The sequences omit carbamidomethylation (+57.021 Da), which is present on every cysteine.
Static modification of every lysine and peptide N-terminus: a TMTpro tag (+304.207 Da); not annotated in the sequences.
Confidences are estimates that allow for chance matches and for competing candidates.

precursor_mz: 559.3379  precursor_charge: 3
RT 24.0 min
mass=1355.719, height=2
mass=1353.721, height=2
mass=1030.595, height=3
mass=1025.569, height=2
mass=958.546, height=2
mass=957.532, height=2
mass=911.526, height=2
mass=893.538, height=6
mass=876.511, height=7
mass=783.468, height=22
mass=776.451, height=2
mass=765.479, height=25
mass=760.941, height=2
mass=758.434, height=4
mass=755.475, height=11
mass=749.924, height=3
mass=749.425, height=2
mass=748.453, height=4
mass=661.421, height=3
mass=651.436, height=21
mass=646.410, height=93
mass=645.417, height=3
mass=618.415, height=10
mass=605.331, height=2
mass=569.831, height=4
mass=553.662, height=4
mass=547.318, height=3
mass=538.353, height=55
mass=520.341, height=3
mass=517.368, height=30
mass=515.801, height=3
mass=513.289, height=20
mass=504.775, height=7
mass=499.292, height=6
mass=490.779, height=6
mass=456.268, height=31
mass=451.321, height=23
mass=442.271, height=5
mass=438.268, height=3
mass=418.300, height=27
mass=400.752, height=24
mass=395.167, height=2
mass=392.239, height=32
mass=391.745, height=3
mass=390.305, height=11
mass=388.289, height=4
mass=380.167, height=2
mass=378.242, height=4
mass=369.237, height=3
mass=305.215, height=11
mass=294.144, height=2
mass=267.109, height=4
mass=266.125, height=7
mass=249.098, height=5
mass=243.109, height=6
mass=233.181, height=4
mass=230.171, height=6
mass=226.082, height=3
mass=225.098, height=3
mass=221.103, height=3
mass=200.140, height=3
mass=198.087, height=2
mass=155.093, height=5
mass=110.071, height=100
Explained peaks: y_1 = 451.32; y_2 = 538.35; y_3 = 651.44; y_4 = 765.48; y_5 = 893.54; y_6 = 1030.60; y_6^2+ = 515.80; b_1 = 418.30; b_2 = 517.37; b_3 = 646.41; b_4 = 783.47; b_4^2+ = 392.24; b_5 = 911.53; b_5^2+ = 456.27; b_6 = 1025.57; b_6^2+ = 513.29; b_7^2+ = 569.83; y_2-H2O = 520.34; y_4-NH3 = 748.45; y_5-NH3 = 876.51; y_5-H2O^2+ = 438.27; b_6-NH3^2+ = 504.78; a_1 = 390.31; a_3 = 618.42; a_4 = 755.48; prec-NH3^3+ = 553.66; QN internal = 243.11; EH-H2O internal = 249.10; HQ internal = 266.13; EH internal = 267.11; HQN internal = 380.17; EHQ internal = 395.17; imm(H) = 110.07; whole tag = 305.22
Peptide call: IVEHQNLSK, 0.99
Modifications: only the fixed ones
Matched intensity: 83%
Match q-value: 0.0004
Protein match: ESF1 homolog (ESF1, Q9H501)
Organism: Homo sapiens
Measured neutral mass: 1674.992 Da
Residues whose order the peaks leave open: none

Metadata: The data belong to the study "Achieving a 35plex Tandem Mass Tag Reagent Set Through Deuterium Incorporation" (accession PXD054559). Sample origin: Homo sapiens. Sample details: material: cells. The digesting enzyme was trypsin. Method used for fragmentation: HCD.